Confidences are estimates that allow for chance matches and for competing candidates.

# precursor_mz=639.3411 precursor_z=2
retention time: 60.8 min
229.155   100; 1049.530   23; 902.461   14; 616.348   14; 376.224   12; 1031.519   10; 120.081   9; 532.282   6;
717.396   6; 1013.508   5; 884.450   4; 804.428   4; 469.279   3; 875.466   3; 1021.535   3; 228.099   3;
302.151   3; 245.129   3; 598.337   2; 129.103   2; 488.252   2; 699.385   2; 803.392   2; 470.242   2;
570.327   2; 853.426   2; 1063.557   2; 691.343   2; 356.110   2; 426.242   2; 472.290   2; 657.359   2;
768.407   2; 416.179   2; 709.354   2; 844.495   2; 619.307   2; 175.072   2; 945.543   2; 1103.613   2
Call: SSASTKGPSVFPL
Confidence: 99%
Molecular formula: C57H92N14O19 | Precursor mass error: +1.0 ppm | Intensity explained: 72% | Bonds covered: 7 of 12 | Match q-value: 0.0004 | Precursor neutral mass: 1276.668 Da
Identified fragments: [(229.155, "y2"), (376.224, "y3"), (844.495, "y8"), (945.543, "y9"), (1103.613, "y11"), (175.072, "b2"), (619.307, "b7"), (803.392, "b9"), (902.461, "b10"), (1049.530, "b11"), (228.099, "b3-H2O"), (416.179, "b5-H2O"), (884.450, "b10-H2O"), (1031.519, "b11-H2O"), (1021.535, "a11"), (245.129, "int(FP)"), (120.081, "imm F")]

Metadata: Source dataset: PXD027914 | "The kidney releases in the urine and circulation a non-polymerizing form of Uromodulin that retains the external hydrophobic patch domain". The sample comes from Homo sapiens. Conditions of this sample: method: Orbitrap Fusion Lumos, chymotrypsin digest, EThcD. Cleavage enzyme: chymotrypsin. Fragmentation mode: HCD.